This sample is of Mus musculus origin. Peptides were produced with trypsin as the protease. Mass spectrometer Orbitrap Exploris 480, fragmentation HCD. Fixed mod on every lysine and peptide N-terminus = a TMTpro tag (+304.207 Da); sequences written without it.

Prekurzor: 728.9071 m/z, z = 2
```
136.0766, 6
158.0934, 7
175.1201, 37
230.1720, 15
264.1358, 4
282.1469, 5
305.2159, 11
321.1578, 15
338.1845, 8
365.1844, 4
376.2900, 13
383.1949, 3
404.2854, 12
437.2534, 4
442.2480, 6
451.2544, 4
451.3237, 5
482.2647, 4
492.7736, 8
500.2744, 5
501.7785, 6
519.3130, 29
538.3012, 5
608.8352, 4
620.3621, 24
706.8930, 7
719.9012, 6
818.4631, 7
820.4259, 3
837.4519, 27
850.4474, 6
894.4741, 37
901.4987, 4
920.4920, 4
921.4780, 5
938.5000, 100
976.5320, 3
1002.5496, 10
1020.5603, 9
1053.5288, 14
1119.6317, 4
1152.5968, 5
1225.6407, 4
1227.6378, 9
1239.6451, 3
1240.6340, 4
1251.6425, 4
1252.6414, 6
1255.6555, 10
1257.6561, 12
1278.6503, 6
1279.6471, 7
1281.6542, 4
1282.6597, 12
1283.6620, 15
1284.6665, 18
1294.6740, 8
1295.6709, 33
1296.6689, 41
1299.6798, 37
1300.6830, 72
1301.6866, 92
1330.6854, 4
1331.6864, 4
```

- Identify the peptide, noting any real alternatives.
  VDTPTTTVYR (confident)

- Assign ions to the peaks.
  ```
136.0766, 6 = Y immonium
158.0934, 7 = y1-NH3
175.1201, 37 = y1
230.1720, 15 = none
264.1358, 4 = none
282.1469, 5 = none
305.2159, 11 = tag ion
321.1578, 15 = y2-NH3
338.1845, 8 = y2
365.1844, 4 = none
376.2900, 13 = a1
383.1949, 3 = none
404.2854, 12 = b1
437.2534, 4 = y3
442.2480, 6 = none
451.2544, 4 = none
451.3237, 5 = none
482.2647, 4 = none
492.7736, 8 = none
500.2744, 5 = PTTTV internal
501.7785, 6 = none
519.3130, 29 = b2
538.3012, 5 = y4
608.8352, 4 = none
620.3621, 24 = b3
706.8930, 7 = none
719.9012, 6 = p-H2O²⁺
818.4631, 7 = b5
820.4259, 3 = y7-NH3
837.4519, 27 = y7
850.4474, 6 = none
894.4741, 37 = none
901.4987, 4 = b6-H2O
920.4920, 4 = y8-H2O
921.4780, 5 = y8-NH3
938.5000, 100 = y8
976.5320, 3 = none
1002.5496, 10 = b7-H2O
1020.5603, 9 = b7
1053.5288, 14 = y9
1119.6317, 4 = b8
1152.5968, 5 = none
1225.6407, 4 = none
1227.6378, 9 = none
1239.6451, 3 = none
1240.6340, 4 = none
1251.6425, 4 = none
1252.6414, 6 = none
1255.6555, 10 = none
1257.6561, 12 = none
1278.6503, 6 = none
1279.6471, 7 = none
1281.6542, 4 = none
1282.6597, 12 = none
1283.6620, 15 = none
1284.6665, 18 = none
1294.6740, 8 = none
1295.6709, 33 = none
1296.6689, 41 = none
1299.6798, 37 = none
1300.6830, 72 = none
1301.6866, 92 = none
1330.6854, 4 = none
1331.6864, 4 = none
```